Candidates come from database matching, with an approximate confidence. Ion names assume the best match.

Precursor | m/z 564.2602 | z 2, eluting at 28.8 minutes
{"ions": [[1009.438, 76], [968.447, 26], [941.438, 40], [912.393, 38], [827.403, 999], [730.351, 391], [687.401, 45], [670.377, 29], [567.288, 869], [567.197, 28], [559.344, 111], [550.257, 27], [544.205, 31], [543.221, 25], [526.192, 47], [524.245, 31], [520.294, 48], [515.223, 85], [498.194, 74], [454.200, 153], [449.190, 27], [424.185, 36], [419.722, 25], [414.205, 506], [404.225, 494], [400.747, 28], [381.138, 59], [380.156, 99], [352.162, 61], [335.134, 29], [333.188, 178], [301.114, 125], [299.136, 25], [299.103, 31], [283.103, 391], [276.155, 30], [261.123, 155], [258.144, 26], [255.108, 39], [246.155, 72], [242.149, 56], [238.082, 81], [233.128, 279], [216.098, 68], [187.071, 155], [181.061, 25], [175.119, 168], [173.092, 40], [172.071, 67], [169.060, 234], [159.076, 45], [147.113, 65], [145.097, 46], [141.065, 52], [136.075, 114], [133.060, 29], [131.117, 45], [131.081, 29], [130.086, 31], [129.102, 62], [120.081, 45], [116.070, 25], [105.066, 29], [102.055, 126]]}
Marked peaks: a1 102.055 | imm(Y) 136.075 | a2 159.076 | b2-H2O 169.060 | internal-GN 172.071 | y1 175.119 | b2 187.071 | internal-PY-CO 233.128 | y2 246.155 | internal-PY 261.123 | b3-H2O 283.103 | b3 301.114 | y3 333.188 | b4-H2O 380.156 | b4-NH3 381.138 | y4 404.225 | y7^2 414.205 | internal-PYY 424.185 | b5-H2O 543.221 | b5-NH3 544.205 | y5-NH3 550.257 | y5 567.288 | y6 730.351 | y7 827.403 | y8 941.438
Top hit: EGNPYYASAR, 99%
Calculated mass: 1126.5043 Da
Matched intensity: 76%
Cleavages seen: 8 of 9
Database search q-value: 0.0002
Observed mass: 1126.506 Da

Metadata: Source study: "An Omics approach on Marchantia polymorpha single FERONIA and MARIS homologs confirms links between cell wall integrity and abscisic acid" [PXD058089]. Species of origin: Marchantia polymorpha. Recorded for this sample: run type: fraction series; material: thallus with rhizoids; pooled conditions: Tak-1, Tak-2, Mpfer-1, Mpmri-1; extract: strong cation exchange fractionation; fraction: SCX fraction 5. Digest: trypsin. Mass spectrometer Q Exactive Plus, fragmentation HCD.